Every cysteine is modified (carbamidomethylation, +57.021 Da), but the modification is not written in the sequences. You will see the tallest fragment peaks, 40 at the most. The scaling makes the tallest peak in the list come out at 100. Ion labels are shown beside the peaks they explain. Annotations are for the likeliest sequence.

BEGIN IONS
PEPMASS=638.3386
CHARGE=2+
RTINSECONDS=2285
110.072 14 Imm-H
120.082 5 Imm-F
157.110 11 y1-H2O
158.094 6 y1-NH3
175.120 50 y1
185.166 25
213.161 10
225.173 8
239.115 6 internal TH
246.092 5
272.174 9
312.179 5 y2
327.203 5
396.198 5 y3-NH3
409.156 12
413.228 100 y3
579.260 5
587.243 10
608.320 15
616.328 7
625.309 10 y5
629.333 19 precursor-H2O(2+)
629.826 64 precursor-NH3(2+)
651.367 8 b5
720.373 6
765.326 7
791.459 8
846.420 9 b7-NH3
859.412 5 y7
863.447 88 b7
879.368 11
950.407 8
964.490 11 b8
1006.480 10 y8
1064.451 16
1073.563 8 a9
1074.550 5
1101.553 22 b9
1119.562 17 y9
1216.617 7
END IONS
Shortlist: {"RLFAYPDTHR": "99%"}
Modifications: none
Molecular formula: C58H86N18O15
Matched intensity: 73%
Cleavages seen: 7 of 9
Taxon: Homo sapiens

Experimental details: The analysed material came from Homo sapiens. Fragmentation | HCD.